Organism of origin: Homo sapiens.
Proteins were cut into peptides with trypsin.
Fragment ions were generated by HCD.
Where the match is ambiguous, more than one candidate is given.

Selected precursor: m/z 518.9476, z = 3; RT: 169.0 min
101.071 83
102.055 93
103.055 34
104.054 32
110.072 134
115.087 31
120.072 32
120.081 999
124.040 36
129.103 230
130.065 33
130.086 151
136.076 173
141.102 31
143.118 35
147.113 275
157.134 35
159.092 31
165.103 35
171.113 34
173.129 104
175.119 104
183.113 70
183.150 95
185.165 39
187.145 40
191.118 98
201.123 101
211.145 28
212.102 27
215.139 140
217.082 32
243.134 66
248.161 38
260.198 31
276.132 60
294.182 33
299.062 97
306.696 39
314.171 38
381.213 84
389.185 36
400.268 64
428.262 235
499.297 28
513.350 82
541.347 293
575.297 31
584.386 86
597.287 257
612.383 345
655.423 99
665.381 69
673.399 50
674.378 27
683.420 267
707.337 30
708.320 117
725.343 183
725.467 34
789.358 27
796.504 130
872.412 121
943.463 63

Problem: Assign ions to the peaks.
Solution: 147.113: y1 | 294.182: y2 | 381.213: y3 | 597.287: y5 | 725.343: y6 | 872.412: y7 | 943.463: y8 | 428.262: b4 | 541.347: b5 | 612.383: b6 | 306.696: b6++ | 683.420: b7 | 129.103: y1-H2O | 130.086: y1-NH3 | 707.337: y6-H2O | 708.320: y6-NH3 | 400.268: a4 | 513.350: a5 | 584.386: a6 | 655.423: a7 | 217.082: int. SE | 276.132: int. FQ | 101.071: imm(Q) | 102.055: imm(E) | 120.081: imm(F)

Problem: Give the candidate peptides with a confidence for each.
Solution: RSALLAAFQSESFK
Certainty: 99%

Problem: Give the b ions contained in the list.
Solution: b4, b5, b6 and b7.

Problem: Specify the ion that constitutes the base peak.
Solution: The identity of the m/z 120.081 peak is imm(F): the immonium ion of phenylalanine.

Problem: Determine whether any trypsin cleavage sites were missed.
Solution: Cleavage did not occur after R1; the total is 1.